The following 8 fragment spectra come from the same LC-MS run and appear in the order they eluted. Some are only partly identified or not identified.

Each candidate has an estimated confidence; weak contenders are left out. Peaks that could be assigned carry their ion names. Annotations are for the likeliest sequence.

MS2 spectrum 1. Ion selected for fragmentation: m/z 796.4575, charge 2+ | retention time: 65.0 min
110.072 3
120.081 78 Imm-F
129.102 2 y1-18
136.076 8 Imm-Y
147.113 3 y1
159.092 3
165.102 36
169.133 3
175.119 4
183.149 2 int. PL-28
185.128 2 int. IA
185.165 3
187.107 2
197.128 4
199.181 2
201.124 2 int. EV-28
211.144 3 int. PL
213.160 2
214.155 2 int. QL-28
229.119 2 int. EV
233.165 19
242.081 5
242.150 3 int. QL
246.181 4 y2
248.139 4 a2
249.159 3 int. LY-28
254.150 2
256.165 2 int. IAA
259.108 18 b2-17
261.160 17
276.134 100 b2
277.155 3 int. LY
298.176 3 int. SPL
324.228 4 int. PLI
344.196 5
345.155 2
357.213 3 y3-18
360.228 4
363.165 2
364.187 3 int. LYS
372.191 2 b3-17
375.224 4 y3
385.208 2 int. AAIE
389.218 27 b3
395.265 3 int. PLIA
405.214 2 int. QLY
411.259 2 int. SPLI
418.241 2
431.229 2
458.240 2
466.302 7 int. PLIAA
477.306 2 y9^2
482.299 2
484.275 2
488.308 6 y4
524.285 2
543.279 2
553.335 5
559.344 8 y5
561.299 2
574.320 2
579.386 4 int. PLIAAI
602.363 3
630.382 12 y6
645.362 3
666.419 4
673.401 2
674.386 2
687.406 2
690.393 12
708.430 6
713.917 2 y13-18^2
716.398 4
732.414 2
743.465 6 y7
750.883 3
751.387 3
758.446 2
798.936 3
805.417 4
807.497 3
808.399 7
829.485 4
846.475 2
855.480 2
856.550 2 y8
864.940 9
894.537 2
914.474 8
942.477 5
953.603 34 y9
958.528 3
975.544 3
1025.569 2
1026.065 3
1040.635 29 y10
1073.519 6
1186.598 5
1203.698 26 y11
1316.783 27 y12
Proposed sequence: FQLYSPLIAAIEVK
Estimated probability: 99%
Calculated monoisotopic mass: 1590.9021 Da; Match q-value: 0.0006

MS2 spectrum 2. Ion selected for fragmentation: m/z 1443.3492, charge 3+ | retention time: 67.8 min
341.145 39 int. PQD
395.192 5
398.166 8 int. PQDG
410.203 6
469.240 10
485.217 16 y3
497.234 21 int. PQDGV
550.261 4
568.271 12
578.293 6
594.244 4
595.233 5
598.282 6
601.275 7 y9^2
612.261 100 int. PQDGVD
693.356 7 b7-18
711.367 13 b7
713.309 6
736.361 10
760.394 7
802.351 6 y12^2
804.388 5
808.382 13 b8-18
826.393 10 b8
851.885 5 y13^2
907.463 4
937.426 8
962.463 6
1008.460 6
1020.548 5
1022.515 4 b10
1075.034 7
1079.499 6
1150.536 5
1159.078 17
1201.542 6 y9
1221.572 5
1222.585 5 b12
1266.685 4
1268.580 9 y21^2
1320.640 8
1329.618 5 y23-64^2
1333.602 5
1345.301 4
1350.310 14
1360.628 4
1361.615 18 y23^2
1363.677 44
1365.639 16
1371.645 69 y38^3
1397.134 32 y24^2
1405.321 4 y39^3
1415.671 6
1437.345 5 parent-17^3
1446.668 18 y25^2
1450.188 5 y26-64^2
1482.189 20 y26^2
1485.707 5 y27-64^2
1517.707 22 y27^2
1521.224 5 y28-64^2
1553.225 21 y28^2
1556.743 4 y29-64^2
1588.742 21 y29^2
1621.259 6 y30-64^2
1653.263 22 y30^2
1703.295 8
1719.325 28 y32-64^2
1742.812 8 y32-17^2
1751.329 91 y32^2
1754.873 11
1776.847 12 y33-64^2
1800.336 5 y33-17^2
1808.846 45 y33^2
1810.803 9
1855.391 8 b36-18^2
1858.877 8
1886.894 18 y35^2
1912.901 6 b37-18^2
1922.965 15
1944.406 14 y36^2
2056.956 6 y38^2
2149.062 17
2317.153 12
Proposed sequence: ITPQDGVDPVEAAAAVAGESSTATWTVVWTDRLTAC(+57.02)DM(+15.99)YR picked at isotope +1
Estimated probability: 90%
Calculated monoisotopic mass: 4326.0209 Da; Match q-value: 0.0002

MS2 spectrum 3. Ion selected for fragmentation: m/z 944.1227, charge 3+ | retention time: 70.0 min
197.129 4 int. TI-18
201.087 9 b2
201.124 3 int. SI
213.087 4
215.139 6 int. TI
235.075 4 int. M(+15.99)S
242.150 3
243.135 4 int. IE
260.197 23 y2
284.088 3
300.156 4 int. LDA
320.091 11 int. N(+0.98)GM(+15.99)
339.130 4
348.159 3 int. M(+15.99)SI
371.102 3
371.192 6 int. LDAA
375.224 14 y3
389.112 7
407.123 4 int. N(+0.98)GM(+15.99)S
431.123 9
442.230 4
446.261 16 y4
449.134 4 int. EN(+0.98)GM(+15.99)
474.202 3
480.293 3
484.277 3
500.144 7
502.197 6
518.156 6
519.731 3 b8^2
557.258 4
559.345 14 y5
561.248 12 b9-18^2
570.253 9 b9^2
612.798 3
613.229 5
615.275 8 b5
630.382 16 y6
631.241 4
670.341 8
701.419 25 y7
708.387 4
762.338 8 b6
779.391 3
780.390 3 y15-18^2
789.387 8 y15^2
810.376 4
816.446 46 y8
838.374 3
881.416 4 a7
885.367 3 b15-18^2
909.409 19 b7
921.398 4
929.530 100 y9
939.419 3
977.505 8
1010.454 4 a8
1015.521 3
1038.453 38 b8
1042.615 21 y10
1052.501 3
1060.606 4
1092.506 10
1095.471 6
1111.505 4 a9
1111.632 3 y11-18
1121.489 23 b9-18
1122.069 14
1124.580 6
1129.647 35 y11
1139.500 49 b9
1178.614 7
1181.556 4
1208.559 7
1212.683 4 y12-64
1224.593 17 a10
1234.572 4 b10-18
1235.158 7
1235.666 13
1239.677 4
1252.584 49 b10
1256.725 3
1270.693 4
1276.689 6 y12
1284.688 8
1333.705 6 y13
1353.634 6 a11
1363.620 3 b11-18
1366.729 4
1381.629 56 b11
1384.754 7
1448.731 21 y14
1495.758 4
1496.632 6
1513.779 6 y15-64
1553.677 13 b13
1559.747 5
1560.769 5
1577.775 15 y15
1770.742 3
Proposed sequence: AEEERFFETIEN(+0.98)GM(+15.99)SILDAALADLK picked at isotope +1
Estimated probability: 90%
Calculated monoisotopic mass: 2828.3426 Da

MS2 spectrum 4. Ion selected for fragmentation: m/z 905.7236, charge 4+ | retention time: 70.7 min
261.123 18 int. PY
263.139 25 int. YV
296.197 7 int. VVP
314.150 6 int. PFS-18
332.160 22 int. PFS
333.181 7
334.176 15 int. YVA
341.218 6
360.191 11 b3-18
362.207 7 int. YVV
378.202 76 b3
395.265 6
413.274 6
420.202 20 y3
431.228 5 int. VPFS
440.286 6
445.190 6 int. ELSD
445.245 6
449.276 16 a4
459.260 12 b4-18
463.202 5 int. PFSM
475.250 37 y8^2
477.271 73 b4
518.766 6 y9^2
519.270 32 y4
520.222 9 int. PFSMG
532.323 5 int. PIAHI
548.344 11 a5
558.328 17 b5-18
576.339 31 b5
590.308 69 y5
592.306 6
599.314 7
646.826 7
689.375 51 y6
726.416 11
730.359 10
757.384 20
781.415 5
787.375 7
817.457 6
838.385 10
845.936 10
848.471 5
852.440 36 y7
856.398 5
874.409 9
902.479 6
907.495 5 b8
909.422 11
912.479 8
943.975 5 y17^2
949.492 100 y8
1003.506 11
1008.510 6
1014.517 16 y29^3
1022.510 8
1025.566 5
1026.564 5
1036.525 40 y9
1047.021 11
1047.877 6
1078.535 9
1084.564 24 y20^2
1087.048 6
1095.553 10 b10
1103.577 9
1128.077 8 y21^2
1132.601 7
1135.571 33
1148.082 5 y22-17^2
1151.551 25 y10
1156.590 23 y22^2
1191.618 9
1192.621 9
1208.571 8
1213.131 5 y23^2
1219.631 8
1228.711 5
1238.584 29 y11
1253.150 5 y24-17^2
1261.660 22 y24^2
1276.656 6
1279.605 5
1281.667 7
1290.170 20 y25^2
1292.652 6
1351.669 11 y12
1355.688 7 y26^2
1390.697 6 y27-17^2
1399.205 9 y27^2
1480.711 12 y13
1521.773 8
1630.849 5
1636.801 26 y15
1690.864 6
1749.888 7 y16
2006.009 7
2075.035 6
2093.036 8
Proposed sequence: TLYVVPFSMGPLGSPIAHIGVELSDSPYVAVNMR picked at isotope +3
Estimated probability: 99%
Calculated monoisotopic mass: 3615.8469 Da; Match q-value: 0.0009

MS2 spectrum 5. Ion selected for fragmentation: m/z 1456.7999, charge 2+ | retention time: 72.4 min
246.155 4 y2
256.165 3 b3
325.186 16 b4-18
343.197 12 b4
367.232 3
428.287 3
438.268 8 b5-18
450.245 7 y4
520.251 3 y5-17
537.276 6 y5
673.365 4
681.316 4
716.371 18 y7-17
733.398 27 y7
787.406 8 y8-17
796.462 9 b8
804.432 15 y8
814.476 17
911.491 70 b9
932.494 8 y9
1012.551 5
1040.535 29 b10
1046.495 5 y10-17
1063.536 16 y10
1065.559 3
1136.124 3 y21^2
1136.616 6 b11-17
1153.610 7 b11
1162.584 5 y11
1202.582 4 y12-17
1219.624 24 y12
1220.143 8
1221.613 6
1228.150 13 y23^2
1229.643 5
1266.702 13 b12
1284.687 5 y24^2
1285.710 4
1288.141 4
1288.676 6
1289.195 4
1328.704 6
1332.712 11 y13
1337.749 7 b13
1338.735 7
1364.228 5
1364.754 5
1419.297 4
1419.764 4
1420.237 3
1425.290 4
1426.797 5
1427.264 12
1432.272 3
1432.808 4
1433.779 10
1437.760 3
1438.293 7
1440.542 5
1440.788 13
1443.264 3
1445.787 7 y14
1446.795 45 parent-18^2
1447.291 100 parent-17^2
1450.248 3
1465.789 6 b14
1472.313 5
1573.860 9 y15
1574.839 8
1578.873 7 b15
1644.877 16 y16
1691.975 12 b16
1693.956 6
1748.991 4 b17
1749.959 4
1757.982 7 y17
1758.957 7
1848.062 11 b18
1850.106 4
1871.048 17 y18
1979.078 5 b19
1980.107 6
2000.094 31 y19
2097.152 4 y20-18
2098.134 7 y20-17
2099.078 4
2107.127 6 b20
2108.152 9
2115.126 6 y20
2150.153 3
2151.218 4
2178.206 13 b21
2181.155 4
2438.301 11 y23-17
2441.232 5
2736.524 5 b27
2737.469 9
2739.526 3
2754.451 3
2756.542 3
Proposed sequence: ALASIPSRDELIAQLLGVMQAPVSGFAR picked at isotope +2
Estimated probability: 50%
Also possible: ALASIPSRDELLAQLLGVMQAPVSGFAR picked at isotope +2 (prob. 50%)
The sequence fits with Ile and with Leu.

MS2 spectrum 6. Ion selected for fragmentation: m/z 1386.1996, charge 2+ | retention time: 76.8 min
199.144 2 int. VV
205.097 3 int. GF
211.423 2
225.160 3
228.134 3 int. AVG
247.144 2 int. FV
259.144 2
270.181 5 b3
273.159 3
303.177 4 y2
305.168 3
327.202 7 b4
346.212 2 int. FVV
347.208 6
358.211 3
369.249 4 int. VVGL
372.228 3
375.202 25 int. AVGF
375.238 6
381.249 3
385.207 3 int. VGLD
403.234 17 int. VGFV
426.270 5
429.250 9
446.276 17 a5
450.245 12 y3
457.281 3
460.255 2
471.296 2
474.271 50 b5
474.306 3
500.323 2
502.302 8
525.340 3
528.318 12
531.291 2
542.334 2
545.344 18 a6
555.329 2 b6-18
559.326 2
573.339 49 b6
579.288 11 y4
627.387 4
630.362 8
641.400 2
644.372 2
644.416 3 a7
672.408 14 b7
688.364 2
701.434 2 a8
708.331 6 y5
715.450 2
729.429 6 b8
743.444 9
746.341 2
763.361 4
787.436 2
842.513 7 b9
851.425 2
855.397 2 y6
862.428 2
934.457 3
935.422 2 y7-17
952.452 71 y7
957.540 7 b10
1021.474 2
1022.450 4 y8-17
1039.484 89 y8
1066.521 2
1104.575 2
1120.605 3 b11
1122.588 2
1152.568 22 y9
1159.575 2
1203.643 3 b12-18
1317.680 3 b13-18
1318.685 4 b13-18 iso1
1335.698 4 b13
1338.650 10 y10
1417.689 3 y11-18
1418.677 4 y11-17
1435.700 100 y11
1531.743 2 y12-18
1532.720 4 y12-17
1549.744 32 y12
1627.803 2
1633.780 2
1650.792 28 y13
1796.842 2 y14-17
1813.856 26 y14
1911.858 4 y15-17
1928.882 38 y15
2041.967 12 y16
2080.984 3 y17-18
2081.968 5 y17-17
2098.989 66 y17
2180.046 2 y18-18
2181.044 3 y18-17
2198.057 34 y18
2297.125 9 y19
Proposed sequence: VAVGFVVGLDYTNPWLSPFEEFQR picked at isotope +1
Estimated probability: 99%
Calculated monoisotopic mass: 2769.3803 Da; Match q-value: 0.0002

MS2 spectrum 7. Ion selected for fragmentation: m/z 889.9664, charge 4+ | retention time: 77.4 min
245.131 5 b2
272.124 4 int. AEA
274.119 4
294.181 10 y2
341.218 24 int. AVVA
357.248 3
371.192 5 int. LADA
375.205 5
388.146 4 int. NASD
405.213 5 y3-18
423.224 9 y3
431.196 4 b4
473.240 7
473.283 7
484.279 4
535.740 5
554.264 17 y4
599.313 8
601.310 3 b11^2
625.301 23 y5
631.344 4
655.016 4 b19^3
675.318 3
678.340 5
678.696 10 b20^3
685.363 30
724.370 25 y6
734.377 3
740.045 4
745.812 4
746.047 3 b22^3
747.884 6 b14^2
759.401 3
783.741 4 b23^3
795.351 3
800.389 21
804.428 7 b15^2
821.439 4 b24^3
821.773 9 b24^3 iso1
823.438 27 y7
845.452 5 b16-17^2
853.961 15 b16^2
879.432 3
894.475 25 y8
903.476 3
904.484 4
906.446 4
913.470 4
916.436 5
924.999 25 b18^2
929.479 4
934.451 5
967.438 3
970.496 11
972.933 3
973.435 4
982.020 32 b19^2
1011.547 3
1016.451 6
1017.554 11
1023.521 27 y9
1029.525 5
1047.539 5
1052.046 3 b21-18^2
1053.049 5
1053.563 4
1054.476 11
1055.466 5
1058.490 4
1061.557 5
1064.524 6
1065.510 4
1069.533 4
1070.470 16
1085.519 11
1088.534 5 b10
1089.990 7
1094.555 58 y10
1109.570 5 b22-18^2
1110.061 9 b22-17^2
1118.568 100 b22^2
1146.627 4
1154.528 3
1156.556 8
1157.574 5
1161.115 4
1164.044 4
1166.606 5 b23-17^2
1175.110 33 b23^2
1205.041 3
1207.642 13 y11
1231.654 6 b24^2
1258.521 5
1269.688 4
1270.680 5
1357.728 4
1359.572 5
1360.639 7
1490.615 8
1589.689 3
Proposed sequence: MLADAKTDEILGVHIVAANASDLIAEAVVAMEFK picked at isotope +1
Estimated probability: 99%
Calculated monoisotopic mass: 3554.8364 Da; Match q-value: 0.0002

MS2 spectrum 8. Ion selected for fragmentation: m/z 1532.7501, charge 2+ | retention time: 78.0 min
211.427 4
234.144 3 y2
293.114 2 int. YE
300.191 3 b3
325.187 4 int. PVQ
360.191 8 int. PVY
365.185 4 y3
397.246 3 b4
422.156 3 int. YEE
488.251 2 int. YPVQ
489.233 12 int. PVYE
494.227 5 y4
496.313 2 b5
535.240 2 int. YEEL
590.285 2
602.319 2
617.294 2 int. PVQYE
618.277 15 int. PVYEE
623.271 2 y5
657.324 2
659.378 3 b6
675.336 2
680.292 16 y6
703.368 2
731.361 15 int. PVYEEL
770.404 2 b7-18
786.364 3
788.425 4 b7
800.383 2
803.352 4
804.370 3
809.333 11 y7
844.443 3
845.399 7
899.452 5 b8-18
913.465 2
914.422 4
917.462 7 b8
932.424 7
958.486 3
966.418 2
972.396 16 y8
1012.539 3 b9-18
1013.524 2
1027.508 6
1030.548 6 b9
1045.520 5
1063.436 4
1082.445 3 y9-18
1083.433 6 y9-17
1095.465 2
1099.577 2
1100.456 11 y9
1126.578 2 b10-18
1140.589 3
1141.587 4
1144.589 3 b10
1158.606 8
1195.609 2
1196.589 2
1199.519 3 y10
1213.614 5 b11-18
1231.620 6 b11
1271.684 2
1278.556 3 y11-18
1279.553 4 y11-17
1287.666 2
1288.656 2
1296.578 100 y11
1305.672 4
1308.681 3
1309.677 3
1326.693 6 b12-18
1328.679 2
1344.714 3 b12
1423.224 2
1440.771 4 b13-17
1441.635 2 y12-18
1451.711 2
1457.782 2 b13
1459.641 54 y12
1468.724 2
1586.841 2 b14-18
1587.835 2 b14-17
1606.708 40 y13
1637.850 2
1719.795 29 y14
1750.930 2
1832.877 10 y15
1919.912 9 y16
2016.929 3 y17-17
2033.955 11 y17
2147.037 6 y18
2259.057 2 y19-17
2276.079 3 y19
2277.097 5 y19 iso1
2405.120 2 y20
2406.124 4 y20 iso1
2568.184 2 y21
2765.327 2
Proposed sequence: SVLPVYEELNSLLFYPVQYEGEEMSK picked at isotope +1
Estimated probability: 99%
Calculated monoisotopic mass: 3062.4835 Da; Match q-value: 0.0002

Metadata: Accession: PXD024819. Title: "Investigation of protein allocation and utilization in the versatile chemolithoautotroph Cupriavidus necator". The sample derives from Cupriavidus necator H16. The study asks how the chemolithoautotroph Cupriavidus necator H16 allocates its proteome across growth conditions. Cells were grown in chemostats limited by fructose, formate, succinate or ammonium, with the dilution (growth) rate raised stepwise from 0.05 to 0.25 per hour. Steady-state proteomes were quantified label-free and used to constrain a resource balance analysis model. Conditions of this sample: strain: H16 (DSM 428); genome: GCA_000009285.2; material: whole cells; setting: chemostat steady state; medium: minimal medium, ammonium limitation (fructose carbon source); dilution rate: 0.20 per hour. Protease used: trypsin. Tandem mass spectra were obtained on Q Exactive HF by means of HCD fragmentation.